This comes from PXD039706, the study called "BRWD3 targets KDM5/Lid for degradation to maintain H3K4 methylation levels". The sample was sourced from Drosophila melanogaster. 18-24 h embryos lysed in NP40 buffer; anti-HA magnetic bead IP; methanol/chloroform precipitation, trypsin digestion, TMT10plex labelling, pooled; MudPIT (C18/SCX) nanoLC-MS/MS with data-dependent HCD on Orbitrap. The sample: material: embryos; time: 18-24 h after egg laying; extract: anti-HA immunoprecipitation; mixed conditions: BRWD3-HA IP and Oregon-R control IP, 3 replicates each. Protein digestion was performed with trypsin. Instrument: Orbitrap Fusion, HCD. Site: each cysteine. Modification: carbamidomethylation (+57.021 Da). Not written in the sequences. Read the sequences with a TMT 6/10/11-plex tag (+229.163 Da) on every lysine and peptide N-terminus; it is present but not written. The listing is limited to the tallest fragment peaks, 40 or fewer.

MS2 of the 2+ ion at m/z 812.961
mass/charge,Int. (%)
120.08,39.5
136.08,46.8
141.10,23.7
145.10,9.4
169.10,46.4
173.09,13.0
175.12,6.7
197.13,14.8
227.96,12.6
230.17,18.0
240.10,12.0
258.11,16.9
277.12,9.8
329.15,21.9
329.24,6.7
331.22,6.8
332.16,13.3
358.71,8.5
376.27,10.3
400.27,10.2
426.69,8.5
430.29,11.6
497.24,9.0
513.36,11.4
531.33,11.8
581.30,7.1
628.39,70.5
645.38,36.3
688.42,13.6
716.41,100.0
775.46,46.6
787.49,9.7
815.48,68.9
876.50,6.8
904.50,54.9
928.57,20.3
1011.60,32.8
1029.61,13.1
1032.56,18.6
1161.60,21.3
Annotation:
- 120.08: Imm-F
- 136.08: Imm-Y
- 141.10: int PA-CO
- 169.10: int PA
- 197.13: int VP
- 230.17: intact tag
- 329.15: y(2)
- 331.22: b(1)
- 332.16: int PAY
- 430.29: b(2)
- 497.24: y(4)
- 531.33: b(3)
- 645.38: b(4)
- 688.42: a(5)
- 716.41: b(5)
- 787.49: a(6)
- 815.48: b(6)
- 928.57: b(7)
- 1011.60: b(8)-H2O
- 1029.61: b(8)
Sequences that fit: {"TVTNAVITVPAYF": "very high"}
Modifications: only the fixed ones
Molecular formula: C74[13C]4H122N15[15N]O21
Theoretical neutral mass: 1623.9075 Da
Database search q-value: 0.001
Protein's organism: Drosophila melanogaster
Specificity: one end was not made by the enzyme
Order taken from the database: P10-A11, Y12-F13